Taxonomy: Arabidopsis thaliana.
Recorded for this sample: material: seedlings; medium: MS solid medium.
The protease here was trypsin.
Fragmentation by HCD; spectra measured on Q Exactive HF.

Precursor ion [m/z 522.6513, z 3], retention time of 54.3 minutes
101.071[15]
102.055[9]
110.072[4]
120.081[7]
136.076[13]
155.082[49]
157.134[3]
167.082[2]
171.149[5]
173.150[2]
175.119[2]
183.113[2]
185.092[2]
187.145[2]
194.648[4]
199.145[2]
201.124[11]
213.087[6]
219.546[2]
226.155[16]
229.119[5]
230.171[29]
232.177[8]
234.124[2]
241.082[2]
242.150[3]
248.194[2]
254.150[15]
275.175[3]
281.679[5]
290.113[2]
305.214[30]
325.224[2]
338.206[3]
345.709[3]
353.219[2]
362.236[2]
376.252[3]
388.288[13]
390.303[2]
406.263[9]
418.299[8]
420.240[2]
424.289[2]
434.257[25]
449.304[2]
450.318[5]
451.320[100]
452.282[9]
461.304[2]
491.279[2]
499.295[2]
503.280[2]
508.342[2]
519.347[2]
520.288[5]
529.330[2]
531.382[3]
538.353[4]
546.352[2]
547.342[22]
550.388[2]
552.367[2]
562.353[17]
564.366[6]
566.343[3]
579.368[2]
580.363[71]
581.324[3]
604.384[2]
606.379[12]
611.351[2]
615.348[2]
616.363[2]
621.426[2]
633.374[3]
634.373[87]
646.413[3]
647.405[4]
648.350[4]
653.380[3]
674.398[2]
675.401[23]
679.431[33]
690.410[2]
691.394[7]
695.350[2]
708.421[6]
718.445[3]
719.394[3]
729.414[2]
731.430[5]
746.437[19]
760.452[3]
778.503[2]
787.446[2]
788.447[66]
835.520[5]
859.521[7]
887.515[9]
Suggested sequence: [TMTpro]-TDIPGVVEK[TMTpro]
Estimated probability: 0.99
Molecular formula: C58[13C]14H122N12[15N]4O21
Monoisotopic mass: 1564.9322 Da
Error: -0.1 ppm
Intensity explained: 60%
Backbone bonds with an ion: 7 of 8
Order taken from the database: D2-I3
Peak labels:
ion	m/z
imm. E	102.06
int(PG)	155.08
int(VV-CO)	171.15
int(VV)	199.15
int(DI-CO)	201.12
int(DI)	229.12
int(PGV)	254.15
y2-H2O(2+)	281.68
tag ion	305.21
int(PGVV)	353.22
b1	406.26
y1	451.32
b2-H2O	503.28
y2-H2O	562.35
y2	580.36
a3	606.38
b3-H2O	616.36
b3	634.37
y3	679.43
b4	731.43
a5	760.45
y4	778.50
b5	788.45
y5	835.52
a6	859.52
b6	887.52